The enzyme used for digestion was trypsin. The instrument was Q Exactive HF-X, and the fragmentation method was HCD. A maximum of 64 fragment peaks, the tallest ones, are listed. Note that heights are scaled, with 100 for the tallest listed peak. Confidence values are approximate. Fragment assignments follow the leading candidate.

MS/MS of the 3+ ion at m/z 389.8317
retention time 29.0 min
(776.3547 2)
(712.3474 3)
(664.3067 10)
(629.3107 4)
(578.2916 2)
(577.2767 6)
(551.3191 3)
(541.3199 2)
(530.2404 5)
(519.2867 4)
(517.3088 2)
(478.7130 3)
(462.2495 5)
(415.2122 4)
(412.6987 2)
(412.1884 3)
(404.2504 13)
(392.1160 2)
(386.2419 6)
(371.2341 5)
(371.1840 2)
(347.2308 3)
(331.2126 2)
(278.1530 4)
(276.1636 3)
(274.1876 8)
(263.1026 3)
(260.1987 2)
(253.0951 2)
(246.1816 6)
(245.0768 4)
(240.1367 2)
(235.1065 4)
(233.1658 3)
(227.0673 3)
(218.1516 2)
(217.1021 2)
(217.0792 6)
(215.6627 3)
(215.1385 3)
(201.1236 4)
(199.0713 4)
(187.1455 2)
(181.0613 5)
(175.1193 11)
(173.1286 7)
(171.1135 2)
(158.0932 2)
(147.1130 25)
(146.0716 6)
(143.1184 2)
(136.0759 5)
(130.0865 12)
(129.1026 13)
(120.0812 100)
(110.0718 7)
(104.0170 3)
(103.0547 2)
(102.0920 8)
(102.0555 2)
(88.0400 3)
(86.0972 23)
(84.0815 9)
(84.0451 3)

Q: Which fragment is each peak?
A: 147.11 = y1 +K, 278.15 = y2 +M, 415.21 = y3 +H, 530.24 = y4 +D, 629.31 = y5 +V, 263.10 = b2 +FD, 129.10 = y1-H2O, 130.09 = y1-NH3, 712.35 = y6-CH4SO, 235.11 = a2, 227.07 = DE-H2O internal, 245.08 = DE internal, 253.10 = DH internal, 392.12 = DEM(ox) internal, 84.05 = immonium E-H2O, 84.08 = immonium K-NH3, 88.04 = immonium D, 102.06 = immonium E, 110.07 = immonium H, 120.08 = immonium F

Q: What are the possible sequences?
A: FDEM(ox)VDHMK
Probability: 99%
Other possibilities: n/a

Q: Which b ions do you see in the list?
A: b2.

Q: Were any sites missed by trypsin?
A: None were missed.

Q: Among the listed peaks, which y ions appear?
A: y1, y2, y3, y4 and y5.

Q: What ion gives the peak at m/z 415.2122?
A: The signal at m/z 415.2122 corresponds to y3, namely the last 3 residues (HMK), charge 1+.